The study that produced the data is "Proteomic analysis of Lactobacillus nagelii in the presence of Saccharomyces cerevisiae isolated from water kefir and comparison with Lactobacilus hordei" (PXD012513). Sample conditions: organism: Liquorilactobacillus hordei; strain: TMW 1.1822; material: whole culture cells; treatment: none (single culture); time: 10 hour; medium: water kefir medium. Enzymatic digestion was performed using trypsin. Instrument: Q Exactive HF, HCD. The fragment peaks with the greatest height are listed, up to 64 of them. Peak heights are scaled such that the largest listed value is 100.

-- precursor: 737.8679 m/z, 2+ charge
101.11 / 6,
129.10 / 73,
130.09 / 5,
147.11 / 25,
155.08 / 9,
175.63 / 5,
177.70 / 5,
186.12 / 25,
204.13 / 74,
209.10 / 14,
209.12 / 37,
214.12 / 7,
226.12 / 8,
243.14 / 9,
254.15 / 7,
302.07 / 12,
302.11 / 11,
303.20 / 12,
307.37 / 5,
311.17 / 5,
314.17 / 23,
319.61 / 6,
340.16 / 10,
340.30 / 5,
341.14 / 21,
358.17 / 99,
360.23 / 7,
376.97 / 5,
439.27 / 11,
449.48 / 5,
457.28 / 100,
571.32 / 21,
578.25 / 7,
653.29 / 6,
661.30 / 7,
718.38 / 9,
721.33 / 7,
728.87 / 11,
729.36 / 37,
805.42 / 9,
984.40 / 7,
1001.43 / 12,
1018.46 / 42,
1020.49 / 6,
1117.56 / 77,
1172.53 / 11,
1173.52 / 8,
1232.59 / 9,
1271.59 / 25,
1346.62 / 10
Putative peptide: KNDPTNSFNPGVGK - secure
PTMs: none; Elemental formula: C63H99N19O22; Theoretical neutral mass: 1473.7212 Da; Mass error: +0.0 ppm; Share of listed intensity explained: 82%; Backbone bonds with an ion: 12 of 13; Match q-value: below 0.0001; Observed mass: 1473.721 Da; Residues whose order the peaks leave open: T5-N6
Annotation:
  147.11 y1
  204.13 y2
  303.20 y3
  360.23 y4
  457.28 y5
  571.32 y6
  718.38 y7
  805.42 y8
  1020.49 y10
  1117.56 y11
  1232.59 y12
  1346.62 y13
  243.14 b2
  358.17 b3
  1018.46 b9
  1172.53 b11
  1271.59 b12
  129.10 y1-H2O
  130.09 y1-NH3
  186.12 y2-H2O
  226.12 b2-NH3
  340.16 b3-H2O
  341.14 b3-NH3
  653.29 b6-NH3
  1001.43 b9-NH3
  578.25 b11-NH3++
  101.11 a1
  728.87 parent-H2O++
  729.36 parent-NH3++
  155.08 internal PG
  214.12 internal GVG
  254.15 internal PGV
  661.30 internal PTNSFN